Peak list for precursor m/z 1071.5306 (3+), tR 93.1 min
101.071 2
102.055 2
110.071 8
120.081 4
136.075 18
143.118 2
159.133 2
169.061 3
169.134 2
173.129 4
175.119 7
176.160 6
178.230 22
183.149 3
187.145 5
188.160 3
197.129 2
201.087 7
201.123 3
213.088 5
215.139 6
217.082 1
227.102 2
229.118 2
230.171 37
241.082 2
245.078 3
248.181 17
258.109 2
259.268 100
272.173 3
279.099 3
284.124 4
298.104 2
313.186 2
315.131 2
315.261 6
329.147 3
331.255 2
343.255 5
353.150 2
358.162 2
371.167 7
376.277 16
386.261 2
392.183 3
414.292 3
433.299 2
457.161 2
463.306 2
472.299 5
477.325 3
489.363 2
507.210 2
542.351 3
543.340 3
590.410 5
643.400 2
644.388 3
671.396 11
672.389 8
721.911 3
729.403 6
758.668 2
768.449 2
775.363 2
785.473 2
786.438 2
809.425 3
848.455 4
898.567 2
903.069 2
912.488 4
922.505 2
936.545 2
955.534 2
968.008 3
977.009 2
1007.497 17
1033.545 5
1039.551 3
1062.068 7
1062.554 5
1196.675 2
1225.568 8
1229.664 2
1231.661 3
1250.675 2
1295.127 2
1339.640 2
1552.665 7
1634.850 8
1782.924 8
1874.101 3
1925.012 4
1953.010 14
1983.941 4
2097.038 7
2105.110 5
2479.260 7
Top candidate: (+229.16)-LEAEGYDW(+31.99)IK(+229.16)QELGIEDETVGQEA
Match probability: 90%
Lower-ranked matches: n/a
Molecular formula: C135[13C]8H220N30[15N]2O51 | Calculated mass: 3211.5814 Da | Precursor mass error: -3.6 ppm | Intensity explained: 33% | Cleavages seen: 12 of 23 | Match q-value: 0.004 | Species: Bacillus subtilis | Order not shown by the fragments: Y6-D7, I9-K10, I15-A24
Peak labels:
101.07	immonium Q
102.06	immonium E
136.08	immonium Y
201.09	y2-H2O
230.17	tag ion
258.11	internal AEG
315.13	internal GQE
315.26	a1
329.15	y3-H2O
343.26	b1
358.16	internal IED
472.30	b2
543.34	b3
644.39	a4
672.39	b4
729.40	b5
848.46	b10²⁺
912.49	b11²⁺
968.01	b12-H2O²⁺
977.01	b12²⁺
1007.50	b7
1033.55	b13²⁺
1062.07	b14²⁺
1225.57	b8
1925.01	a12
1953.01	b12
2105.11	b14-H2O

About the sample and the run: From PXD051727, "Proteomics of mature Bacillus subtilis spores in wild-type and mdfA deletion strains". The material is from Bacillus subtilis PY79. Experimental condition: strain: PY79; material: mature spores; extract: high pH reversed-phase peptide fraction; fraction: 2. Protease for the digest: trypsin. MS used: Orbitrap Fusion.